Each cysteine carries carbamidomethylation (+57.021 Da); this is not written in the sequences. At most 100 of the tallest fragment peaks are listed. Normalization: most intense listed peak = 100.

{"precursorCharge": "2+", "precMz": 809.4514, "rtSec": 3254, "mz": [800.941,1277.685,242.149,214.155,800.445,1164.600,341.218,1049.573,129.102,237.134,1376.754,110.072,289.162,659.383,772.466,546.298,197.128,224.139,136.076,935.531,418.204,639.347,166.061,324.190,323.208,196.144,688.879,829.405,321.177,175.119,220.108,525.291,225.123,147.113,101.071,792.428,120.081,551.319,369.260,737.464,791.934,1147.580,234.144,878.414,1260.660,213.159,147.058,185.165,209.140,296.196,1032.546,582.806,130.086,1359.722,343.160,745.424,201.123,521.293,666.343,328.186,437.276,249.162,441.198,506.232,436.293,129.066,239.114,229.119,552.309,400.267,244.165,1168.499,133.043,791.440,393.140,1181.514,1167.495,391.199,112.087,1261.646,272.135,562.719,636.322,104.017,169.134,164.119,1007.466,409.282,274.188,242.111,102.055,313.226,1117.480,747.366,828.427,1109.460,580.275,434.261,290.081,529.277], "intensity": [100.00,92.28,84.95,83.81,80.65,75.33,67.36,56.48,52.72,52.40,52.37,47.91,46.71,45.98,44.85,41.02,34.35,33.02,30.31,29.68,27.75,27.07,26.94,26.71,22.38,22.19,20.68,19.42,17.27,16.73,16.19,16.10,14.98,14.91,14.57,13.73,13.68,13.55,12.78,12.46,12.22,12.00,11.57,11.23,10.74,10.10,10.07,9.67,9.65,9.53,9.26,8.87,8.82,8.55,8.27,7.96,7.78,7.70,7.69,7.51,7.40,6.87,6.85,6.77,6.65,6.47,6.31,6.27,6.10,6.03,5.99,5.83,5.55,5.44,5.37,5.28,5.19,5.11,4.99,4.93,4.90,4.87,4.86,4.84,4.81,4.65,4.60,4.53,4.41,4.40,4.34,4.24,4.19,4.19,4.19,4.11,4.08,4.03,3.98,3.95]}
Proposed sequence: QLVLDNYILKENR
Match confidence: firm, 99%
Formula: C72H120N20O22 | Theoretical neutral mass: 1616.8886 Da | Error: -0.2 ppm | Intensity explained: 70% | Cleavages seen: 12 of 12 | Protein's organism: Homo sapiens | Measured neutral mass: 1616.888 Da | Residues the ladder does not order: none
Fragment matches: 101.071 is a1 | 102.055 is immonium E | 112.087 is immonium R-NH3 | 136.076 is immonium Y | 175.119 is y1 | 185.165 is int. LV-CO | 201.123 is int. LD-CO | 213.159 is int. LV | 214.155 is a2 | 224.139 is b2-H2O | 225.123 is b2-NH3 | 229.119 is int. LD | 242.149 is b2 | 272.135 is y2-NH3 | 289.162 is y2 | 313.226 is a3 | 323.208 is b3-H2O | 324.190 is b3-NH3 | 328.186 is int. VLD | 341.218 is b3 | 343.160 is int. LDN | 391.199 is int. NYI | 393.140 is int. DNY | 418.204 is y3 | 436.293 is b4-H2O | 437.276 is b4-NH3 | 525.291 is y8 2+ | 529.277 is y4-NH3 | 546.298 is y4 | 551.319 is b5-H2O | 582.806 is y9 2+ | 639.347 is y10 2+ | 659.383 is y5 | 666.343 is b6-NH3 | 688.879 is y11 2+ | 745.424 is y12 2+ | 772.466 is y6 | 800.445 is precursor-H2O 2+ | 800.941 is precursor-NH3 2+ | 828.427 is b7-H2O | 829.405 is b7-NH3 | 935.531 is y7 | 1032.546 is y8-NH3 | 1049.573 is y8 | 1147.580 is y9-NH3 | 1164.600 is y9 | 1260.660 is y10-NH3 | 1277.685 is y10 | 1359.722 is y11-NH3 | 1376.754 is y11

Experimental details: The origin of the sample is Homo sapiens. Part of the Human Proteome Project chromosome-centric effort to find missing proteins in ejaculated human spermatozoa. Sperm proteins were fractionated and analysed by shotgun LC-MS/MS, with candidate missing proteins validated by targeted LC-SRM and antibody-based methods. Proteins were proteolysed with trypsin. Note that fragmentation was by HCD.